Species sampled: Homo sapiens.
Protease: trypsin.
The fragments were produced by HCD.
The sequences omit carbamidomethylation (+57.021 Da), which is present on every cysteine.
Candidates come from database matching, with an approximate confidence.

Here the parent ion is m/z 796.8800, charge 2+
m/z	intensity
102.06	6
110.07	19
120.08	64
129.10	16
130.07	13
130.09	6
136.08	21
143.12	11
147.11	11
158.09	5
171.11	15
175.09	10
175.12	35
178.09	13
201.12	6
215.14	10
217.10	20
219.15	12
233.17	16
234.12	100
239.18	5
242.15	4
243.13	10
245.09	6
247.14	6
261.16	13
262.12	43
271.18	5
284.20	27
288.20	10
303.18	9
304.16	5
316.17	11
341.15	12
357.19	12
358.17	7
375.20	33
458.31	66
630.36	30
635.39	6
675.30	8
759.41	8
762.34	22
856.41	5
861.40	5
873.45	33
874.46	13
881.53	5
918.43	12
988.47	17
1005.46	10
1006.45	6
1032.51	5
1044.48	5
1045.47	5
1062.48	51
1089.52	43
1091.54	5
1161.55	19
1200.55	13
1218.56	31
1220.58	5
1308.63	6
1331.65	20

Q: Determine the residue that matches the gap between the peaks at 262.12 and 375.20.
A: The two peaks differ by 113.08; this matches leucine or isoleucine (L/I), residue mass 113.08.

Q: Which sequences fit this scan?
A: NFLETDNEGN(deam)GILR
Reliability: 0.99
Other candidates: none close

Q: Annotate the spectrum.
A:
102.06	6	imm E
110.07	19	?
120.08	64	imm F
129.10	16	?
130.07	13	?
130.09	6	?
136.08	21	?
143.12	11	internal GI-CO
147.11	11	?
158.09	5	y1-NH3
171.11	15	internal GI
175.09	10	?
175.12	35	y1
178.09	13	?
201.12	6	?
215.14	10	internal LE-CO
217.10	20	?
219.15	12	?
233.17	16	internal FL-CO
234.12	100	a2
239.18	5	?
242.15	4	?
243.13	10	internal LE
245.09	6	b2-NH3
247.14	6	?
261.16	13	internal FL
262.12	43	b2
271.18	5	y2-NH3
284.20	27	internal GIL
288.20	10	y2
303.18	9	?
304.16	5	?
316.17	11	?
341.15	12	?
357.19	12	b3-H2O
358.17	7	b3-NH3
375.20	33	b3
458.31	66	y4
630.36	30	y6
635.39	6	?
675.30	8	?
759.41	8	y7
762.34	22	?
856.41	5	y8-NH3
861.40	5	?
873.45	33	y8
874.46	13	?
881.53	5	?
918.43	12	?
988.47	17	y9
1005.46	10	?
1006.45	6	?
1032.51	5	?
1044.48	5	?
1045.47	5	?
1062.48	51	?
1089.52	43	y10
1091.54	5	?
1161.55	19	?
1200.55	13	y11-H2O
1218.56	31	y11
1220.58	5	?
1308.63	6	?
1331.65	20	y12

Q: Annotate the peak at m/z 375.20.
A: The ion observed at m/z 375.20 is b3. It represents the first 3 residues (NFL), charge 1+.

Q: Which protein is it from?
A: EF-hand calcium-binding domain-containing protein 6 (EFCAB6, Q5THR3), residues 855 to 868.